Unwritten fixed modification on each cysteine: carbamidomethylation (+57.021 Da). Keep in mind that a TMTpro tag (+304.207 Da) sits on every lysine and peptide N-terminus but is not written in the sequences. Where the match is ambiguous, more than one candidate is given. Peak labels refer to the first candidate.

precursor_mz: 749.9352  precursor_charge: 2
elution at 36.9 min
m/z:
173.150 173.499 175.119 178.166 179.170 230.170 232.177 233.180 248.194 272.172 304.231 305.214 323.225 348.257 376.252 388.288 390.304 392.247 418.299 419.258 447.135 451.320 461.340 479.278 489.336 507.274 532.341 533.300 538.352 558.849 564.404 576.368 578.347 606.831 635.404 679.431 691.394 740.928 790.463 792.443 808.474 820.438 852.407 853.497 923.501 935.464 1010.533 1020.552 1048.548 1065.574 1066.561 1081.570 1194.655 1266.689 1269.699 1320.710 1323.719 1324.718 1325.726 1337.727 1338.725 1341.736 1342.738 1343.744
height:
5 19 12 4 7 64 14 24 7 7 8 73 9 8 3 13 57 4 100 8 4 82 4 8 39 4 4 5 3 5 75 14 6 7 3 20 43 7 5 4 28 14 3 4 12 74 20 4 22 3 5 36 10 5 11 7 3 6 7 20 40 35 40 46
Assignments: 305.214 intact tag, 390.304 a1, 418.299 b1, 447.135 internal-SDED, 451.320 y1, 461.340 a2, 489.336 b2, 564.404 y2, 576.368 b3, 679.431 y3, 691.394 b4, 740.928 prec-H2O^2+, 790.463 y4-H2O, 792.443 a5, 808.474 y4, 820.438 b5, 923.501 y5, 935.464 b6, 1010.533 y6, 1020.552 a7, 1048.548 b7, 1081.570 y7
Interpretation: IASDEDLK
How sure: near certain
Not ruled out: none
Theoretical neutral mass: 1497.8536 Da
Backbone bonds with an ion: 7 of 7
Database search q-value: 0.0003
Measured neutral mass: 1497.856 Da
Order not fixed by the main ion series: none

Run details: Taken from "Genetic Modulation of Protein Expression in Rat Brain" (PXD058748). The biological source of the sample is Rattus norvegicus. Sample details: material: whole brain. Proteolysis: trypsin. Instrument = Orbitrap Fusion; fragmentation = HCD.